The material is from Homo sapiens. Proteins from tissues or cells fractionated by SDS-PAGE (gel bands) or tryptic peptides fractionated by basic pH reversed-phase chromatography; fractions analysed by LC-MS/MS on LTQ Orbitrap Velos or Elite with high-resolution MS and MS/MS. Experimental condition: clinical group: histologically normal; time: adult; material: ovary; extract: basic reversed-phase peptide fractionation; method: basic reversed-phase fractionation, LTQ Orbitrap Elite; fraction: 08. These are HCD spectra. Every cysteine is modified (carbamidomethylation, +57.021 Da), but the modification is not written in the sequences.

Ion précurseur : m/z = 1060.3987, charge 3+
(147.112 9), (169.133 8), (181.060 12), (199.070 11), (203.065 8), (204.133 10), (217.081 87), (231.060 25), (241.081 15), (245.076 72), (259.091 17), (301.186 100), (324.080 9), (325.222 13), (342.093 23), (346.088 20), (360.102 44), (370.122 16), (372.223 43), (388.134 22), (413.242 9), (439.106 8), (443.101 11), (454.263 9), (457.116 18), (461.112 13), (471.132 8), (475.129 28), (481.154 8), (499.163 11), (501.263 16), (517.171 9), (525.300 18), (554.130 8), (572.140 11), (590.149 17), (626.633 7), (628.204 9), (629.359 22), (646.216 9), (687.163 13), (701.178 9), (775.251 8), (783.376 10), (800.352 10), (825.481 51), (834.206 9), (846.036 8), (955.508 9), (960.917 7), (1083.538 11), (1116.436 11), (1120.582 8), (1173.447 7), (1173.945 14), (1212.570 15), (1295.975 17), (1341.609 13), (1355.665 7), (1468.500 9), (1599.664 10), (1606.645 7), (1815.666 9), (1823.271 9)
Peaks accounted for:
147.112 → y1 +K
204.133 → y2 +G
301.186 → y3 +P
372.223 → y4 +A
501.263 → y5 +E
629.359 → y6 +K
825.481 → y8 +PV
413.242 → y8++
245.076 → b2 +DE
360.102 → b3 +D
475.129 → b4 +D
590.149 → b5 +D
342.093 → b3-H2O
457.116 → b4-H2O
572.140 → b5-H2O
217.081 → a2
203.065 → internal DD-CO
231.060 → internal DD
241.081 → internal EE-H2O
259.091 → internal EE
325.222 → internal PVK
346.088 → internal DDD
370.122 → internal EEE-H2O
388.134 → internal EEE
454.263 → internal EPVK
461.112 → internal DDDD
525.300 → internal PVKEA
Best match: DEDDDDEDDEEEEEEEEEEPVKEAPGK
Reliability: 90%
Modified residues: none
Elemental formula: C125H183N29O68
Calculated mass: 3178.1753 Da
Explained intensity: 67%
Cleavages seen: 11 of 26
Taxon: Homo sapiens
Order taken from the database: D1-E2, D6-E19, P20-V21